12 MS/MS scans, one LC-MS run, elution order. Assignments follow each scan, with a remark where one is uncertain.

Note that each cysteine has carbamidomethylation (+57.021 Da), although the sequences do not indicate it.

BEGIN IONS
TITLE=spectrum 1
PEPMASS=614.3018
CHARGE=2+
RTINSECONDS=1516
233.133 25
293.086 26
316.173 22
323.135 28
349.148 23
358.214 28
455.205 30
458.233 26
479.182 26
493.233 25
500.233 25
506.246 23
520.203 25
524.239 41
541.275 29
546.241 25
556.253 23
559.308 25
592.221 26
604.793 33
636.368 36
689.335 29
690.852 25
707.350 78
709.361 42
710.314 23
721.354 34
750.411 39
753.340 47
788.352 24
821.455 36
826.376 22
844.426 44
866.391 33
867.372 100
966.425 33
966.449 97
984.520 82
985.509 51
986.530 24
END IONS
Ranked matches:
  DQYANYVVQK (85%)
Mods: none
Molecular formula: C55H82N14O18
Theoretical neutral mass: 1226.5932 Da
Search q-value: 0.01
Fragment annotation: 636.368 y5 | 750.411 y6 | 821.455 y7 | 984.520 y8

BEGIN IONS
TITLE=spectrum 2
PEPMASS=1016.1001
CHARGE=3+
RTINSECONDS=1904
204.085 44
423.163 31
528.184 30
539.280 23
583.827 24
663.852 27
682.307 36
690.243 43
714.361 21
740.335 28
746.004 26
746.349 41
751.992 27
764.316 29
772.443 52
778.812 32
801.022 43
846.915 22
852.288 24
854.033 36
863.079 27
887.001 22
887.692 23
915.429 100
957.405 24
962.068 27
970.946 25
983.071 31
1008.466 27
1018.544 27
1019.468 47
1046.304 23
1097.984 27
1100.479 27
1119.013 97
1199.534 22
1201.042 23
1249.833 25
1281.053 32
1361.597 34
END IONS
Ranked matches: unknown

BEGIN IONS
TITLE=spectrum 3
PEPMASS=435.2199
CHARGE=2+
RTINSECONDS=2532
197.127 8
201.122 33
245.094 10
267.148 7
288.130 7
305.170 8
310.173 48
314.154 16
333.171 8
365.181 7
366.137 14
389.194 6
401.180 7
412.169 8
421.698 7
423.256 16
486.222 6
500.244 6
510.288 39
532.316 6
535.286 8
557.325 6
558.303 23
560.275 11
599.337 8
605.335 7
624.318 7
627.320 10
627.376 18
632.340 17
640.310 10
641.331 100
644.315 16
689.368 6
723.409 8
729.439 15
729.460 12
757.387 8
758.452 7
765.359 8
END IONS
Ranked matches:
  DIMSIYK (65%)
Fragment annotation: 201.122 a2 | 310.173 y2 | 423.256 y3 | 510.288 y4 | 560.275 b5 | 641.331 y5

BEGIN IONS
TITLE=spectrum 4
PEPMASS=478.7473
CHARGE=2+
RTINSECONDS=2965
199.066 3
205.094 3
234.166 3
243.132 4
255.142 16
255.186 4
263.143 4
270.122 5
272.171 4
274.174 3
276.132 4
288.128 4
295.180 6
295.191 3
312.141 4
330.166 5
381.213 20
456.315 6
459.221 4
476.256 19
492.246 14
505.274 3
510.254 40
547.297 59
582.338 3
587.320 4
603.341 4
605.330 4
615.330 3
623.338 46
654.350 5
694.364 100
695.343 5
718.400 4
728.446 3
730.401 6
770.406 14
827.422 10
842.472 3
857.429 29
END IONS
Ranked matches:
  VYFAGFPR (95%)
Mods: none
Molecular formula: C48H65N11O10
Theoretical neutral mass: 955.4916 Da
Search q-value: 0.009
From protein: Vitamin K-dependent protein S (PROS1, P07225)
Fragment annotation: 255.142 y2-17 | 272.171 y2 | 276.132 internal FAG | 476.256 y4 | 547.297 y5 | 694.364 y6 | 857.429 y7

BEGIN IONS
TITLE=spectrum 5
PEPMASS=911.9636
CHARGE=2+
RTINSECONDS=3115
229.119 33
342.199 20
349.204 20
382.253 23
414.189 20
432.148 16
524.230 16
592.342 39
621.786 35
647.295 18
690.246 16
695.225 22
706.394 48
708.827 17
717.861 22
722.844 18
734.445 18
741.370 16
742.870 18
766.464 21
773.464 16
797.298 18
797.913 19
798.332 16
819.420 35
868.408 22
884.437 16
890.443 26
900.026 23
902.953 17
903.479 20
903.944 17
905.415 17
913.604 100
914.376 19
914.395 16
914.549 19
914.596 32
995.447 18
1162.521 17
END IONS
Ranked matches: no peptide assigned

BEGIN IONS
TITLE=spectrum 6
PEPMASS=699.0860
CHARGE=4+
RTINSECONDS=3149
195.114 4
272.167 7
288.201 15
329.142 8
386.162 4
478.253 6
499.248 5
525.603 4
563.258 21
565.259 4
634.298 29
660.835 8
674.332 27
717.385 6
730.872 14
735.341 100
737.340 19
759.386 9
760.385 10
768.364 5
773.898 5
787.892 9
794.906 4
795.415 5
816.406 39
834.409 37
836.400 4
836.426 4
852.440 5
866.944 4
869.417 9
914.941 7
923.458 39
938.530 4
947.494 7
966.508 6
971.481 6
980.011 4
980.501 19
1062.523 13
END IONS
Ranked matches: unassigned
A peptide near this m/z would explain some peaks: CPKPVIAAVHGGCIGGGVDLVTACDIR (4+), giving 288.201 y2 | 563.258 y4 | 634.298 y5 | 735.341 y6 | 834.409 y7 | 947.494 y8 | 1062.523 y9

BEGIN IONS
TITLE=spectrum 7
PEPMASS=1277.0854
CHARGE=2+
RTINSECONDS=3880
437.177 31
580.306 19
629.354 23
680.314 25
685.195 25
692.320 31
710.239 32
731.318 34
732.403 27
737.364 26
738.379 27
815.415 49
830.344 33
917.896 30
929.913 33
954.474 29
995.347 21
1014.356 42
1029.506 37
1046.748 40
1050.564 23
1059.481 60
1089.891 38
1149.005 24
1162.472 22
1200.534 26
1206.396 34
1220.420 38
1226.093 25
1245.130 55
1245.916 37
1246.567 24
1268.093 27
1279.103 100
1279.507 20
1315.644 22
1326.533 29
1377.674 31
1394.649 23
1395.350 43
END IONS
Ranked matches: no peptide assigned

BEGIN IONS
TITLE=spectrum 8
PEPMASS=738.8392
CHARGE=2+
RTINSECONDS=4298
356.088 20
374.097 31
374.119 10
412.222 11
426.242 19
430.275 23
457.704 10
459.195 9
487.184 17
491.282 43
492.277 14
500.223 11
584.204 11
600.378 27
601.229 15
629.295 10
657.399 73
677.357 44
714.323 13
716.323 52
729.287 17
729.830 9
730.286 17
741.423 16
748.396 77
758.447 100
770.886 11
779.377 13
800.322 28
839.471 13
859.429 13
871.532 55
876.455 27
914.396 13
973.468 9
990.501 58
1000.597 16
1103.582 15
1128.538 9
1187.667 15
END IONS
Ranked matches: unknown
A peptide near this m/z would explain some peaks: GKEDPWNSITSGALTGAVLAAR (3+), giving 430.275 y4 | 600.378 y6 | 758.447 y8 | 871.532 y9 | 914.396 b8 | 1128.538 b10 | 1187.667 y13

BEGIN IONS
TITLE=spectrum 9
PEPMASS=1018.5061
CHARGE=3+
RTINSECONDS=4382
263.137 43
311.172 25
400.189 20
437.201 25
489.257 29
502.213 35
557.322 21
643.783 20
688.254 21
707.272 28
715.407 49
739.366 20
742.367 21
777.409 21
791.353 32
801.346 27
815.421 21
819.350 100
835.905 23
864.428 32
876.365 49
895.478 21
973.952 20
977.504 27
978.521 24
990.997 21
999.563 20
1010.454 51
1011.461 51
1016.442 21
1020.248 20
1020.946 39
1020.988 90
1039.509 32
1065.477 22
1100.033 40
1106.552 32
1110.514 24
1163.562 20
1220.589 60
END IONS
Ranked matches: not identified

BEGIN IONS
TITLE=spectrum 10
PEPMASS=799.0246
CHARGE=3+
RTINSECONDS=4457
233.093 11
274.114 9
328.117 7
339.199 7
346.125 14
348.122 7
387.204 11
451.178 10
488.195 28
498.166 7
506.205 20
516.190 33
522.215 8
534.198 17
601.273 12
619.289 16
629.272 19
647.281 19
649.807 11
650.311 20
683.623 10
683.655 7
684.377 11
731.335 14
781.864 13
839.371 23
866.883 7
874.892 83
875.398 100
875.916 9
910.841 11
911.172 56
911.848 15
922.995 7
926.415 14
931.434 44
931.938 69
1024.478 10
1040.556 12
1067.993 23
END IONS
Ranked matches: unassigned

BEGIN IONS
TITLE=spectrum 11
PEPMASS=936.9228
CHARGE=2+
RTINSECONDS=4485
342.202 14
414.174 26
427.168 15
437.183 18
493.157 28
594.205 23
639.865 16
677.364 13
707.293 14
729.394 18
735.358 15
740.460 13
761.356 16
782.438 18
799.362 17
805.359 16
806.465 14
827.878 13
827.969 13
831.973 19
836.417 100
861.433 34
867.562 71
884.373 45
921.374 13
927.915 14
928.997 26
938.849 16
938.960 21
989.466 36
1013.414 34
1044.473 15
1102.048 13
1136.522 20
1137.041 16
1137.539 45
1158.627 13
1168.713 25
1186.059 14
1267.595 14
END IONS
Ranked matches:
  VMERRGMETCAM[Oxidation]ETR (50%)
Fragment annotation: 729.394 b6 | 884.373 y7 | 927.915 precursor-18^2 | 989.466 b8 | 1013.414 y8

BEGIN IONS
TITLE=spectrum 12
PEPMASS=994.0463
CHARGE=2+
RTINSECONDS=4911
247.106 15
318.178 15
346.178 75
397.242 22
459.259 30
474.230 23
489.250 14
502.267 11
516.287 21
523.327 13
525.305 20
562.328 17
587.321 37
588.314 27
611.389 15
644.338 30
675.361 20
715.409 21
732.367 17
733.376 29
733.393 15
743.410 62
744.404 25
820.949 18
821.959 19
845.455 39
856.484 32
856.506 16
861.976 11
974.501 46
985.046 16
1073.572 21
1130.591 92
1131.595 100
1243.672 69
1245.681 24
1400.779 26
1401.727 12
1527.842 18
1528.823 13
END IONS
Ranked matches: not identified
A peptide near this m/z would explain some peaks: M[Oxidation]VVIGAGVIGVELGSVWQR (2+), giving 346.178 b3 | 516.287 b5 | 587.321 b6 | 675.361 y5 | 743.410 b8 | 974.501 y8 | 1073.572 y9 | 1130.591 y10 | 1243.672 y11

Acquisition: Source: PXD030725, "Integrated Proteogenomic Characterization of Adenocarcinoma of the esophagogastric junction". Species of origin: Homo sapiens. Experimental condition: material: esophagogastric junction tissue. Proteins were digested with trypsin. Instrument = autoflex.